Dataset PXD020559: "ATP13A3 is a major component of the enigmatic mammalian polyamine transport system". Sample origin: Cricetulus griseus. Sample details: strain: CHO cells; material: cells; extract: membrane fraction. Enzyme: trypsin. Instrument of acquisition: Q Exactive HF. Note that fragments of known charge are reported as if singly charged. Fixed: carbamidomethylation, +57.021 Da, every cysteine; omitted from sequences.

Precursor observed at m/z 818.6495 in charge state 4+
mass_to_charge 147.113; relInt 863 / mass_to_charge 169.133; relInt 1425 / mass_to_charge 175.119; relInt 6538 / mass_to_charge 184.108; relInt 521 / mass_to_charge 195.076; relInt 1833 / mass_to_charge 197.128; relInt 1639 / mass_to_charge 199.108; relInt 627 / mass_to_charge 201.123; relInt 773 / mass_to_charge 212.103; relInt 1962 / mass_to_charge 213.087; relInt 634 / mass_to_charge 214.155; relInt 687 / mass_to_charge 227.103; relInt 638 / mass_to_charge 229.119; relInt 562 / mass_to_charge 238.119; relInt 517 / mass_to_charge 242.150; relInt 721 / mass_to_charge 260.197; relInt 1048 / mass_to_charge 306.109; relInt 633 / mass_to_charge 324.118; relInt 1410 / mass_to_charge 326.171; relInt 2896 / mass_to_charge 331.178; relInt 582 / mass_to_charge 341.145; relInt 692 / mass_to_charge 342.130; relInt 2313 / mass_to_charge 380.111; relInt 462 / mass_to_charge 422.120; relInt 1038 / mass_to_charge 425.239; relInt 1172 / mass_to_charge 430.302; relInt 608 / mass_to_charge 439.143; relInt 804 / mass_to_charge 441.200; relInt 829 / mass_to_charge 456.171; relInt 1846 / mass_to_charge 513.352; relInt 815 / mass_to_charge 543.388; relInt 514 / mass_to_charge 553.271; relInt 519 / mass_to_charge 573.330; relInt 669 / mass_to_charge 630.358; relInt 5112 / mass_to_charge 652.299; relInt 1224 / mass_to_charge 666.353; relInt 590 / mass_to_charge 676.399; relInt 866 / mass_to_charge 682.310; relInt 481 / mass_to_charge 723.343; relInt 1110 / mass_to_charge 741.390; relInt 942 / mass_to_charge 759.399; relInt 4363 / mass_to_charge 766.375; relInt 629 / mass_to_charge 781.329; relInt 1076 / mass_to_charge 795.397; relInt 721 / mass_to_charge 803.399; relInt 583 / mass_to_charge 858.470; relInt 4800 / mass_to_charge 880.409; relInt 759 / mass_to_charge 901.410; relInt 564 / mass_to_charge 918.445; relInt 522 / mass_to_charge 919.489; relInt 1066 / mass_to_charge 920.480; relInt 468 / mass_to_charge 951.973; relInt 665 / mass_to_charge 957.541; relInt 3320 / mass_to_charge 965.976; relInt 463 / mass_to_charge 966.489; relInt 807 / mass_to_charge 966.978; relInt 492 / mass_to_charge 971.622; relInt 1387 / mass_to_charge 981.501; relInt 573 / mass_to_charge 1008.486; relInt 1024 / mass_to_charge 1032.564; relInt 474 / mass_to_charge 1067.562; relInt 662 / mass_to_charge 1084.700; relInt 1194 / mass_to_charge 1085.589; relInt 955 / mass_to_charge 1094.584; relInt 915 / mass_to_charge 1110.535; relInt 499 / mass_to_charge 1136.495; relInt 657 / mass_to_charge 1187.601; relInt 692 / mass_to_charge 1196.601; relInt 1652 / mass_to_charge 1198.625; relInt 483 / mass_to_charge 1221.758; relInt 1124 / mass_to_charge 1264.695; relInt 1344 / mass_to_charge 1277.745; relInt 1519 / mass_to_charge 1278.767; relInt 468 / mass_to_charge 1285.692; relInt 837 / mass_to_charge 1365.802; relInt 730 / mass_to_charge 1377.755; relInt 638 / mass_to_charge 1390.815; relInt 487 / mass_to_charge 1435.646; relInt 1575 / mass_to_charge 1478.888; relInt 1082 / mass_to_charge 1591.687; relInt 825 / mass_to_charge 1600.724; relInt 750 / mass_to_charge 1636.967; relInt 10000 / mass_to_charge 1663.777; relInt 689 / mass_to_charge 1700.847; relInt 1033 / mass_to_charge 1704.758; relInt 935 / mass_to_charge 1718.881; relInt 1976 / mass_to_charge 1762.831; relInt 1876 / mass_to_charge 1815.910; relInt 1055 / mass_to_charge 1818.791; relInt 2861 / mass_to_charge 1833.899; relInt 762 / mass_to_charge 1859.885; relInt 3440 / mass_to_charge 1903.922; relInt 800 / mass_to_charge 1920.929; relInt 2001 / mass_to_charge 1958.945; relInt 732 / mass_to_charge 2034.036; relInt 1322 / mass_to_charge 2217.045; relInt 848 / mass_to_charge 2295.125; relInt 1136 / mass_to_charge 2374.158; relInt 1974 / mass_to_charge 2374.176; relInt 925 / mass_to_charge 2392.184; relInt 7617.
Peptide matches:
* NPEDPVEVPGGFLSDLNPASLQVVEGALVDR plus a calcium ion in place of two protons (+37.947 Da), site not determined	0.90
Neutral mass: 3270.569 Da
Assigned peaks:
m/z 175.119: y1
m/z 573.330: y5
m/z 630.358: y6
m/z 759.399: y7
m/z 858.470: y8
m/z 957.541: y9
m/z 1085.589: y10
m/z 1285.692: y12
m/z 1833.899: y17
m/z 1920.929: y18
m/z 2034.036: y19
m/z 2295.125: y22
m/z 2392.184: y23
m/z 1196.601: y23 2+
m/z 212.103: b2
m/z 341.145: b3
m/z 456.171: b4
m/z 652.299: b6
m/z 781.329: b7
m/z 880.409: b8
m/z 1591.687: b15
m/z 1704.758: b16
m/z 1818.791: b17
m/z 741.390: y7-H2O
m/z 1815.910: y17-H2O
m/z 1903.922: y18-NH3
m/z 951.973: y18-H2O 2+
m/z 1110.535: y21-H2O 2+
m/z 2374.176: y23-H2O
m/z 1187.601: y23-H2O 2+
m/z 195.076: b2-NH3
m/z 324.118: b3-NH3
m/z 439.143: b4-NH3
m/z 184.108: a2
m/z 169.133: int. PV-CO
m/z 197.128: int. PV
m/z 199.108: int. PE-CO
m/z 201.123: int. LS
m/z 213.087: int. DP
m/z 214.155: int. LQ-CO
m/z 227.103: int. PE
m/z 229.119: int. VE
m/z 242.150: int. LQ
m/z 326.171: int. PVE
m/z 342.130: int. PED
m/z 425.239: int. PVEV
m/z 441.200: int. EDPV